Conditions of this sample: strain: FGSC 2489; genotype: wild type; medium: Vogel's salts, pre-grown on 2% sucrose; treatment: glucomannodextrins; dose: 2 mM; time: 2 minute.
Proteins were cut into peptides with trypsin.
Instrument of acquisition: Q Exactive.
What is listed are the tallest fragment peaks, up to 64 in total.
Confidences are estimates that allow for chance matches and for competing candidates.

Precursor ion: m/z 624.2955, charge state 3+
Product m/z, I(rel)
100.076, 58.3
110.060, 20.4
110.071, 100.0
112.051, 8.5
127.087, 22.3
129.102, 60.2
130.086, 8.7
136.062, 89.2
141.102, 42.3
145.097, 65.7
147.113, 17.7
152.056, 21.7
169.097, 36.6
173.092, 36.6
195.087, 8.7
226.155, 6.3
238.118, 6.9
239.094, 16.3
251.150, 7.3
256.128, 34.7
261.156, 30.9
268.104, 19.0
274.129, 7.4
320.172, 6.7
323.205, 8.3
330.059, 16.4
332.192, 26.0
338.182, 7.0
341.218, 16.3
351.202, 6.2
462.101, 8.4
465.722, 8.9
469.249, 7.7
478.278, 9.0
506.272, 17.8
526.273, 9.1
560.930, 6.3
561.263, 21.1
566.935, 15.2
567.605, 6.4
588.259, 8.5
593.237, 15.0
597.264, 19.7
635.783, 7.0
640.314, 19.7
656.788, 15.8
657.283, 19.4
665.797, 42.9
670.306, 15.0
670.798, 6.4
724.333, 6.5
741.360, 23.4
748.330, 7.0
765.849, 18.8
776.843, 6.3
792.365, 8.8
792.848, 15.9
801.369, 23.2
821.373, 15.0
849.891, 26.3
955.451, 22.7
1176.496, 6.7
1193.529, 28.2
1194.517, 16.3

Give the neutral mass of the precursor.
Result 1869.865 Da; calc: (m/z − 1.00728) × 3.

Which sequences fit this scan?
ATPASLHGEEHTNGHANK
Estimated probability: 0.99

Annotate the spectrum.
- y1, 147.113
- y2, 261.156
- y3, 332.192
- y4, 469.249
- y5, 526.273
- y6, 640.314
- y7, 741.360
- y11, 1193.529
- y11++, 597.264
- y12++, 665.797
- y14++, 765.849
- y15++, 801.369
- y16++, 849.891
- y16+++, 566.935
- b2, 173.092
- y1-H2O, 129.102
- y1-NH3, 130.086
- y7-NH3, 724.333
- y11-NH3, 1176.496
- y11-H2O++, 588.259
- y12-H2O++, 656.788
- y12-NH3++, 657.283
- y15-H2O++, 792.365
- y15-NH3++, 792.848
- a2, 145.097
- int. PA-CO, 141.102
- int. PA, 169.097
- int. HG, 195.087
- int. PAS-H2O, 238.118
- int. LH, 251.150
- int. PAS, 256.128
- int. SLH-H2O, 320.172
- int. SLH, 338.182
- int. PASLH, 506.272
- imm H, 110.071